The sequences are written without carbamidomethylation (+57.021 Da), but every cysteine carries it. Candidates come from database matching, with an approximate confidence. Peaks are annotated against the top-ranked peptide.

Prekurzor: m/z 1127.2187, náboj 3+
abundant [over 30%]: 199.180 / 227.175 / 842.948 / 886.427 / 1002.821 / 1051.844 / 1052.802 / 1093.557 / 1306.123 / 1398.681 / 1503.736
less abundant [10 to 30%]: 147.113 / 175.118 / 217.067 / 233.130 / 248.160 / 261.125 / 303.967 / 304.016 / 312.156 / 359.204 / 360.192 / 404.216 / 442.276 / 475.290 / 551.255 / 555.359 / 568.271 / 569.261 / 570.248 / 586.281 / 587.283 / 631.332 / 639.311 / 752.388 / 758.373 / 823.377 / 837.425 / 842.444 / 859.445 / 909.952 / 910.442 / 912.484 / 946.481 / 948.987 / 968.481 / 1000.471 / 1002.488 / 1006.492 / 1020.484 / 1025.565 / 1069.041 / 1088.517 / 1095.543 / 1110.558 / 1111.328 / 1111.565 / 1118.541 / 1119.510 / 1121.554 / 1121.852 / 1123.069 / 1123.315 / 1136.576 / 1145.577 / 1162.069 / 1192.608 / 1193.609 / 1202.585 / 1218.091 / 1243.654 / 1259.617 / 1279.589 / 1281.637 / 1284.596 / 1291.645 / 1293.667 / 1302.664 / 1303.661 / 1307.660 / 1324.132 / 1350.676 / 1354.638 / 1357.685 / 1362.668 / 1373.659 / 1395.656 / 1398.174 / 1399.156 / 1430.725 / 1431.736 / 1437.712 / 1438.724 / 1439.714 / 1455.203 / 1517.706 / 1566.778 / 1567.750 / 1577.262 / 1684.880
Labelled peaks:
y1: 147.113
y3: 404.216
y5: 631.332
y7: 859.445
y8: 946.481
y9: 1093.557
y10: 1192.608
y11: 1293.667
y12: 1350.676
y13: 1437.712
y14: 1566.778
b7: 758.373
b8: 886.427
b14-H2O: 1439.714
precursor-NH3³⁺: 1121.554
y10 13C: 1193.609
y13 13C: 1438.724
Top hit: GLEPVDFQPQAGFAAEGVESGTVFSDINLQEK - high
Modifications: none; Elemental formula: C150H227N37O52; Precursor error: +2.6 ppm; Intensity explained: 17%; Bonds covered: 13 of 31; Organism: Bos taurus; Neutral mass: 3378.634 Da; Order not fixed by the main ion series: G1-F7, P9-V18, D26-I27, N28-L29, Q30-E31

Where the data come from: Species of origin: Bos taurus. Sample conditions: material: testes parenchyma. Protease: trypsin. The instrument in this experiment was Q Exactive; ions were fragmented by HCD.